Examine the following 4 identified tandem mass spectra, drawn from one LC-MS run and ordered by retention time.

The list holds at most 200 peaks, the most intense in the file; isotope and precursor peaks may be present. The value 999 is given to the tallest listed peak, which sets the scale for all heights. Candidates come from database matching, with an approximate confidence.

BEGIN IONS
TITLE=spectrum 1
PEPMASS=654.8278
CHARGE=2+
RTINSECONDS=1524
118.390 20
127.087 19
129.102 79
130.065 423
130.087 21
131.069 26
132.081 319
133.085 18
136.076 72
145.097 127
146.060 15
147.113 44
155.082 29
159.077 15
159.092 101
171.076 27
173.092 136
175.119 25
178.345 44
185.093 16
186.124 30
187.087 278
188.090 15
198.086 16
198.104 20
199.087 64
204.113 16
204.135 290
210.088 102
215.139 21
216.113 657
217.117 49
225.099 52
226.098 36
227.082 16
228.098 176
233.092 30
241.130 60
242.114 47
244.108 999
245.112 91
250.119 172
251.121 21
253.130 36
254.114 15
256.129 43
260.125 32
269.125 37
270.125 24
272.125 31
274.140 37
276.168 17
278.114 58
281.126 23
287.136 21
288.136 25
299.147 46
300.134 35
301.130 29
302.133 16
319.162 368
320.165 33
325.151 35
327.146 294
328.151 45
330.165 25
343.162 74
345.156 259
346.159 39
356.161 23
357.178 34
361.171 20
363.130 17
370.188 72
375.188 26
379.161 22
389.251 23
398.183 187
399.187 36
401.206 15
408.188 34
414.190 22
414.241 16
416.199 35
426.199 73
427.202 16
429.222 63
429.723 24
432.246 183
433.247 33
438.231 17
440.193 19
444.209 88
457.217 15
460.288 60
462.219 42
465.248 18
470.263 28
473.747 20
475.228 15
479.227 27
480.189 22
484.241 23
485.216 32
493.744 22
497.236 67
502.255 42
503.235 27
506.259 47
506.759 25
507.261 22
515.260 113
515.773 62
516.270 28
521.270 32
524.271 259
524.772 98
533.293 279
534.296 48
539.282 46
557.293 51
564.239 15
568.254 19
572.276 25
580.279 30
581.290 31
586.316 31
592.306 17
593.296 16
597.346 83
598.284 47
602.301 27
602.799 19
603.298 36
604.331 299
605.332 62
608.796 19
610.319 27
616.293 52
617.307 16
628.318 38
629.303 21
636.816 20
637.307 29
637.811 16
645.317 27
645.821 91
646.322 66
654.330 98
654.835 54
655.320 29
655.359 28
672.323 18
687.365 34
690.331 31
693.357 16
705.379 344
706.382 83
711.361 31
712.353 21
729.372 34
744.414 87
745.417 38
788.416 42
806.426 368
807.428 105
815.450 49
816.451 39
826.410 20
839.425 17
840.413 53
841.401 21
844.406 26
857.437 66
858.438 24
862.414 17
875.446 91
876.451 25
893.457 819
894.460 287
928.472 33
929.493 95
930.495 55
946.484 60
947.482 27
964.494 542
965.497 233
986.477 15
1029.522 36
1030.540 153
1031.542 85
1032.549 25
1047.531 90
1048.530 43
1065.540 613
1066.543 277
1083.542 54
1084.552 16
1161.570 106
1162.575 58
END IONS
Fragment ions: 147.113 = y1 | 204.135 = y2 | 319.162 = y3 | 432.246 = y4 | 533.293 = y5 | 604.331 = y6 | 705.379 = y7 | 806.426 = y8 | 893.457 = y9 | 964.494 = y10 | 1065.540 = y11 | 244.108 = b2 | 345.156 = b3 | 129.102 = y1-H2O | 130.087 = y1-NH3 | 186.124 = y2-H2O | 586.316 = y6-H2O | 687.365 = y7-H2O | 788.416 = y8-H2O | 875.446 = y9-H2O | 438.231 = y9-H2O++ | 946.484 = y10-H2O | 473.747 = y10-H2O++ | 1047.531 = y11-H2O | 524.271 = y11-H2O++ | 617.307 = y12-H2O++ | 226.098 = b2-H2O | 327.146 = b3-H2O | 398.183 = b4-H2O | 485.216 = b5-H2O | 216.113 = a2 | 645.821 = precursor-H2O++ | 145.097 = int. TA-CO | 155.082 = int. TA-H2O | 159.077 = int. AS | 173.092 = int. TA | 215.139 = int. TI | 242.114 = int. TAS-H2O | 256.129 = int. TTA-H2O | 260.125 = int. TAS | 270.125 = int. WT-H2O | 274.140 = int. TTA | 288.136 = int. WT | 330.165 = int. TID | 361.171 = int. TAST | 375.188 = int. TTAT | 401.206 = int. ATID | 159.092 = immonium W | 217.117 = a2 M+1 | 245.112 = b2 M+1 | 320.165 = y3 M+1 | 328.151 = b3-H2O M+1 | 346.159 = b3 M+1 | 399.187 = b4-H2O M+1 | 433.247 = y4 M+1 | 524.772 = y11-H2O++ M+1 | 534.296 = y5 M+1 | 605.332 = y6 M+1 | 646.322 = precursor-H2O++ M+1 | 706.382 = y7 M+1 | 807.428 = y8 M+1 | 876.451 = y9-H2O M+1 | 894.460 = y9 M+1 | 947.482 = y10-H2O M+1 | 965.497 = y10 M+1 | 1048.530 = y11-H2O M+1 | 1066.543 = y11 M+1
Top candidate: GWTASTTATIDGK, 99%
Modifications: none; Chemical formula: C56H89N15O21; Monoisotopic mass: 1307.6357 Da; Precursor error: +4.0 ppm; Matched intensity: 62%; Backbone bonds with an ion: 11 of 12; Residues whose order the peaks leave open: G1-W2
Apparently also in the isolation window: NYTNAFHALTR (2+, m/z 654.33): 175.119 = y1 | 276.168 = y2 | 278.114 = b2 | 379.161 = b3 | 389.251 = y3 | 460.288 = y4 | 564.239 = b5 | 597.346 = y5 | 744.414 = y6 | 815.450 = y7 | 929.493 = y8 | 1030.540 = y9

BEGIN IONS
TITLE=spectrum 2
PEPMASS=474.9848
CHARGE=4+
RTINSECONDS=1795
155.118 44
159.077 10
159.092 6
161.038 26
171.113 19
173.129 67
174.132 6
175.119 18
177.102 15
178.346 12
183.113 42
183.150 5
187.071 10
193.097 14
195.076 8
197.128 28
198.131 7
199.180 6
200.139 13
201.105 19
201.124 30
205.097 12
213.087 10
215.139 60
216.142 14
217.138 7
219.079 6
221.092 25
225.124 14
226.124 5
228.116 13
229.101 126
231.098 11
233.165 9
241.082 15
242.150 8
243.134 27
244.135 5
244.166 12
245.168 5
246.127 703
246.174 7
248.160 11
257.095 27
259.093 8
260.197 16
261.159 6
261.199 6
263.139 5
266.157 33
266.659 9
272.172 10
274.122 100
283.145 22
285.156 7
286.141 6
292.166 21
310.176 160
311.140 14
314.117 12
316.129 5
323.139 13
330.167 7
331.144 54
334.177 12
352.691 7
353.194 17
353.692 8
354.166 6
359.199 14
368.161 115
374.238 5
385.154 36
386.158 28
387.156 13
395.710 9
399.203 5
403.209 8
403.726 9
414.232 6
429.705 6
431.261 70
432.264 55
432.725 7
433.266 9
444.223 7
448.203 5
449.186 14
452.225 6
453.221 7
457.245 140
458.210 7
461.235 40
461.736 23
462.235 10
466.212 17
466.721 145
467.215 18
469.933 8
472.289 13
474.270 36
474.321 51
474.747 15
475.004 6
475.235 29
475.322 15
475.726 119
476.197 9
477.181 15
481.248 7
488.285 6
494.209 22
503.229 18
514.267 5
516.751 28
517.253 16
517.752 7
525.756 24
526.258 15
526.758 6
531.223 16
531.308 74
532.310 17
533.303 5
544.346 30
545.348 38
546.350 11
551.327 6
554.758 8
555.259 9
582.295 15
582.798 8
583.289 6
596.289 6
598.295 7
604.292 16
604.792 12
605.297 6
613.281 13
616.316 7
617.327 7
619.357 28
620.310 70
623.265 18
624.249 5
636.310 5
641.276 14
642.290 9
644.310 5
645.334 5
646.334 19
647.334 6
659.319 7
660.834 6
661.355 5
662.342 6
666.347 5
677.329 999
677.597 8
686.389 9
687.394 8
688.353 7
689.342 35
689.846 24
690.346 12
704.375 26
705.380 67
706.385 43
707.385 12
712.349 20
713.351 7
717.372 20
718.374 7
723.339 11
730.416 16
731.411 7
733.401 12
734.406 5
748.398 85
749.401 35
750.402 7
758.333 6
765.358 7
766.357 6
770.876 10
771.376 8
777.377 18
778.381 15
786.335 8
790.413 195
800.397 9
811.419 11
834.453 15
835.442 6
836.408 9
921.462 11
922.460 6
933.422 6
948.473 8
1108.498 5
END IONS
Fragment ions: 175.119 = y1 | 712.349 = y6 | 811.419 = y7 | 948.473 = y8 | 1108.498 = y9 | 554.758 = y9++ | 604.292 = y10++ | 660.834 = y11++ | 689.342 = y12++ | 770.876 = y13++ | 171.113 = b2 | 286.141 = b3 | 555.259 = y9++ M+1 | 604.792 = y10++ M+1 | 605.297 = y10++ M+2 | 689.846 = y12++ M+1 | 690.346 = y12++ M+2 | 713.351 = y6 M+1 | 771.376 = y13++ M+1
Top candidate: GIDAYGIVC(cam)HVSNAQHR, 90%
Modifications: carbamidomethylation on C9; Chemical formula: C80H125N27O25S; Monoisotopic mass: 1895.9061 Da; Precursor error: +2.1 ppm; Matched intensity: 4%; Backbone bonds with an ion: 11 of 16; Residues whose order the peaks leave open: G1-I2, S12-H16
Apparently also in the isolation window: C(cam)LGYFYK (2+, m/z 475.73): 274.122 = b2 | 310.176 = y2 | 331.144 = b3 | 457.245 = y3 | 494.209 = b4 | 620.310 = y4 | 641.276 = b5 | 677.329 = y5 | 790.413 = y6

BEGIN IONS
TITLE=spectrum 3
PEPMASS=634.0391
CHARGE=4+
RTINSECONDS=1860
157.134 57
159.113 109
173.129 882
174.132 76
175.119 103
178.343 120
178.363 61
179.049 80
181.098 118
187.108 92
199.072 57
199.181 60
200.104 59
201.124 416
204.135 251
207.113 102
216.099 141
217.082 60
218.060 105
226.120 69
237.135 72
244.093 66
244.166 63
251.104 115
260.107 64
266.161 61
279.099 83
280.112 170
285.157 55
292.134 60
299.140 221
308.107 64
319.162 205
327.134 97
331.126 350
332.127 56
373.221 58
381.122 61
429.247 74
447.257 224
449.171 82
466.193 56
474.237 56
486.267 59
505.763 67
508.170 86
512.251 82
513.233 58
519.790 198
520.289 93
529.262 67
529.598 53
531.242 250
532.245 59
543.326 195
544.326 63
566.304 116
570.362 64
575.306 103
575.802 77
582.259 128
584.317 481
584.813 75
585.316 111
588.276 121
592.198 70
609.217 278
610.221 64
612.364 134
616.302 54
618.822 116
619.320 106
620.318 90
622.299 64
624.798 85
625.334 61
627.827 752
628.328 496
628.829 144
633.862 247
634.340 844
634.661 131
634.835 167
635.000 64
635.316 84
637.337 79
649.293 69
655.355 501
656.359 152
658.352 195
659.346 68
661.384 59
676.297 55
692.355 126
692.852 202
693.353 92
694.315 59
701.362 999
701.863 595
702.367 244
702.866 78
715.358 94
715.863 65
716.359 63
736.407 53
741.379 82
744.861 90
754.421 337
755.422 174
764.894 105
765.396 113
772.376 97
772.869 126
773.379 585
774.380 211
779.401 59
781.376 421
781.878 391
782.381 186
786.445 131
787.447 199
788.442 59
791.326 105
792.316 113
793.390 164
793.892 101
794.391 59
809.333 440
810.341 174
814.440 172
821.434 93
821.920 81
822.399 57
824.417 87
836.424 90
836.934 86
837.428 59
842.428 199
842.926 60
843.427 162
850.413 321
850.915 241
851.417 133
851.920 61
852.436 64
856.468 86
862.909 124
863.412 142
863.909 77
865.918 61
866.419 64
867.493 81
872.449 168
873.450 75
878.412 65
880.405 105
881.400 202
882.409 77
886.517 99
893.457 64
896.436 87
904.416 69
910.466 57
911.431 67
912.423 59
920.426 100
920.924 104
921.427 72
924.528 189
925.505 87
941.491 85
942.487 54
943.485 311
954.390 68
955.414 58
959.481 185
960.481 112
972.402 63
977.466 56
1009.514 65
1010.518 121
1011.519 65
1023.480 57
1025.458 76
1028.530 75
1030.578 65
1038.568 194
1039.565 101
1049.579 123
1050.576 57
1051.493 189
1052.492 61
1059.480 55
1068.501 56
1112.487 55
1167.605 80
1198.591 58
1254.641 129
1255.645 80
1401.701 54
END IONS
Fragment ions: 204.135 = y2 | 319.162 = y3 | 447.257 = y4 | 584.317 = y5 | 655.355 = y6 | 754.421 = y7 | 924.528 = y9 | 1038.568 = y10 | 519.790 = y10++ | 1167.605 = y11 | 1254.641 = y12 | 627.827 = y12++ | 701.362 = y13++ | 781.376 = y14++ | 862.909 = y15++ | 920.426 = y16++ | 201.124 = b2 | 531.242 = b5 | 809.333 = b7 | 972.402 = b8 | 187.108 = y2-NH3 | 429.247 = y4-H2O | 566.304 = y5-H2O | 637.337 = y6-H2O | 736.407 = y7-H2O | 575.306 = y11-H2O++ | 618.822 = y12-H2O++ | 692.355 = y13-H2O++ | 692.852 = y13-NH3++ | 772.376 = y14-H2O++ | 772.869 = y14-NH3++ | 513.233 = b5-H2O | 676.297 = b6-H2O | 791.326 = b7-H2O | 954.390 = b8-H2O | 173.129 = a2 | 199.072 = int. SE-H2O | 216.099 = int. TN | 217.082 = int. SE | 244.093 = int. EN | 251.104 = int. DY-CO | 266.161 = int. HK | 279.099 = int. DY | 280.112 = int. C(cam)F-CO | 285.157 = int. NGL | 308.107 = int. C(cam)F | 331.126 = int. TND | 508.170 = int. NDYD | 174.132 = a2 M+1 | 332.127 = int. TND M+1 | 520.289 = y10++ M+1 | 532.245 = b5 M+1 | 585.316 = y5 M+1 | 619.320 = y12-H2O++ M+1 | 628.328 = y12++ M+1 | 628.829 = y12++ M+2 | 656.359 = y6 M+1 | 693.353 = y13-NH3++ M+1 | 701.863 = y13++ M+1 | 702.367 = y13++ M+2 | 702.866 = y13++ M+3 | 755.422 = y7 M+1 | 781.878 = y14++ M+1 | 782.381 = y14++ M+2 | 810.341 = b7 M+1 | 863.412 = y15++ M+1 | 863.909 = y15++ M+2 | 920.924 = y16++ M+1 | 921.427 = y16++ M+2 | 1039.565 = y10 M+1 | 1255.645 = y12 M+1
Top candidate: TVTNDYDYC(cam)FSENGLVAHKDGK, 99%
Modifications: carbamidomethylation on C9; Chemical formula: C109H161N29O39S; Monoisotopic mass: 2532.1227 Da; Precursor error: +1.8 ppm; Matched intensity: 50%; Backbone bonds with an ion: 16 of 21; Residues whose order the peaks leave open: T1-V2, T3-D5, G14-L15, G21-K22

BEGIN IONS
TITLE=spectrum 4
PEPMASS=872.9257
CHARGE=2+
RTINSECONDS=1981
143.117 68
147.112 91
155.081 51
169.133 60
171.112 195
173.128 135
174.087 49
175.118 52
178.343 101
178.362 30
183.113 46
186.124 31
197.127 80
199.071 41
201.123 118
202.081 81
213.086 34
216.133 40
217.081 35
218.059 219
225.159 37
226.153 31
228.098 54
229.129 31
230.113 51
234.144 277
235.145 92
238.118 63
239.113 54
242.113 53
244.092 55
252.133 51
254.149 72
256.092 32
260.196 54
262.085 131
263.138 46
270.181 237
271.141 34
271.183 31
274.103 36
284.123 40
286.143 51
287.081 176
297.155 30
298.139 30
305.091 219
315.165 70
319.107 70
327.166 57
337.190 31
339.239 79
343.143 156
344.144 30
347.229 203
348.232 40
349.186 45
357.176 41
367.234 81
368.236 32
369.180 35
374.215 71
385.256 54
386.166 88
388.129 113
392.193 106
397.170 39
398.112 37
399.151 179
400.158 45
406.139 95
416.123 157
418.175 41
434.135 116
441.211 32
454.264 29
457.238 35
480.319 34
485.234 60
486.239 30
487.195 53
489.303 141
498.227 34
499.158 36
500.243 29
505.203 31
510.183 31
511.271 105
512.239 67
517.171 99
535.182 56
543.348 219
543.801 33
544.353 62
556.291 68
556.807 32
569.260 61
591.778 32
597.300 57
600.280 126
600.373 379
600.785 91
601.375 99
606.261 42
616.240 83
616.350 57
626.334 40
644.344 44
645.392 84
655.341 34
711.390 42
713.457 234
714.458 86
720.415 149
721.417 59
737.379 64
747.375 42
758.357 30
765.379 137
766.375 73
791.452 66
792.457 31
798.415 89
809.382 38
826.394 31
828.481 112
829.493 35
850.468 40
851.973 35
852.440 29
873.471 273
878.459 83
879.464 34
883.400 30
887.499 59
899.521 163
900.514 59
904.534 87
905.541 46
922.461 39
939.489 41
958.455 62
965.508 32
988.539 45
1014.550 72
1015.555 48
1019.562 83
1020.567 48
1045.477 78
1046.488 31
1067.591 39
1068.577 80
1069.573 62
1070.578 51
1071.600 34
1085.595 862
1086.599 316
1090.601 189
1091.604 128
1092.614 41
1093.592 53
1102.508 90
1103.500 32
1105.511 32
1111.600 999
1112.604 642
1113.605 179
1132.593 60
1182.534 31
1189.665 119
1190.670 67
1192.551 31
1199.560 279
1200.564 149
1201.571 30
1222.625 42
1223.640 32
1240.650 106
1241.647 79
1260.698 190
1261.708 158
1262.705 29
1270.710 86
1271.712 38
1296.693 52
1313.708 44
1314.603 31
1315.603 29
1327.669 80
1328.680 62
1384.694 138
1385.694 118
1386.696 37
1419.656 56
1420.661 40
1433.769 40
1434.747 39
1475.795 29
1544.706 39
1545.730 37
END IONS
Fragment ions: 147.112 = y1 | 234.144 = y2 | 347.229 = y3 | 543.348 = y5 | 600.373 = y6 | 713.457 = y7 | 828.481 = y8 | 899.521 = y9 | 1014.550 = y10 | 1111.600 = y11 | 1240.650 = y12 | 1327.669 = y13 | 1384.694 = y14 | 1544.706 = y15 | 201.123 = b2 | 418.175 = b4 | 505.203 = b5 | 216.133 = y2-H2O | 1093.592 = y11-H2O | 1222.625 = y12-H2O | 655.341 = y13-H2O++ | 183.113 = b2-H2O | 343.143 = b3-H2O | 487.195 = b5-H2O | 616.240 = b6-H2O | 173.128 = a2 | 254.149 = int. GPV | 256.092 = int. GSE-H2O | 274.103 = int. GSE | 284.123 = int. PDA | 287.081 = int. C(cam)GS-H2O | 305.091 = int. C(cam)GS | 319.107 = int. TC(cam)G | 357.176 = int. ADLG | 367.234 = int. LGPV | 399.151 = int. PDAD | 406.139 = int. TC(cam)GS | 434.135 = int. C(cam)GSE | 569.260 = int. PDADLG | 344.144 = b3-H2O M+1 | 348.232 = y3 M+1 | 368.236 = int. LGPV M+1 | 400.158 = int. PDAD M+1 | 544.353 = y5 M+1 | 601.375 = y6 M+1 | 714.458 = y7 M+1 | 1015.555 = y10 M+1 | 1112.604 = y11 M+1 | 1113.605 = y11 M+2 | 1241.647 = y12 M+1 | 1328.680 = y13 M+1 | 1385.694 = y14 M+1 | 1386.696 = y14 M+2
Top candidate: VTC(cam)GSEPDADLGPVISK, 99%
Modifications: carbamidomethylation on C3; Chemical formula: C73H121N19O28S; Monoisotopic mass: 1743.8349 Da; Precursor error: +1.1 ppm; Matched intensity: 39%; Backbone bonds with an ion: 14 of 16; Residues whose order the peaks leave open: V1-T2, P13-V14

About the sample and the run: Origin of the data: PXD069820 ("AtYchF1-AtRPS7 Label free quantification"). The sample derives from Arabidopsis thaliana. Total protein from 11-day-old whole seedlings, chloroform-methanol precipitation, urea lysis, DTT/iodoacetamide, overnight tryptic digestion, C18 desalting; label-free LC-MS/MS on an Orbitrap Fusion Lumos. Sample conditions: material: whole seedlings; time: 11 days old. Digest: trypsin. Instrument: Orbitrap Fusion Lumos, HCD.